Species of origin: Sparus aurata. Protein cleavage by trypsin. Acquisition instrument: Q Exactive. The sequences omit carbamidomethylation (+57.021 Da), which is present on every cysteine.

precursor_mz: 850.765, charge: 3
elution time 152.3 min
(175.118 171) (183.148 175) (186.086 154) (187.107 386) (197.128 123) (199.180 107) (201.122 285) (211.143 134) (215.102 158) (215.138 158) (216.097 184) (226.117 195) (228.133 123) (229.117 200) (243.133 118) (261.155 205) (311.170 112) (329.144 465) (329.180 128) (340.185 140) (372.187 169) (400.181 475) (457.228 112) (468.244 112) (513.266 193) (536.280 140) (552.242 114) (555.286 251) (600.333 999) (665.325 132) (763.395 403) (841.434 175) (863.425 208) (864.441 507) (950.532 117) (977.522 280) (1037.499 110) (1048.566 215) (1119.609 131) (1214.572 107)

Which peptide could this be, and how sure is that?
DVNALSQILTDTCAALTYPLENK (very strong, 99%)

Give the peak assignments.
600.333: y5
864.441: y7
400.181: b4
329.144: b3
763.395: y6
187.107: a2
201.122: internal LS
977.522: y8
1048.566: y9
261.155: y2
513.266: b5
216.097: internal SQ
183.148: internal PL-CO
841.434: b8
372.187: y3-H2O
215.138: internal LT
215.102: b2
186.086: internal NA
340.185: internal PLE
211.143: internal PL
1119.609: y10
329.180: internal LSQ
197.128: internal LT-H2O
243.133: internal LE
311.170: internal LSQ-H2O

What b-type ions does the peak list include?
b2, b3, b4, b5 and b8.

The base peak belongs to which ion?
You are looking at y5 at m/z 600.333, which corresponds to the last 5 residues (PLENK), charge 1+.

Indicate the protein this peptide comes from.
Ecm29 proteasome adaptor and scaffold (ECPAS, A0A671YEI5), residues 1753 to 1775.

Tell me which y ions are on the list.
y2, y5, y6, y7, y8, y9 and y10.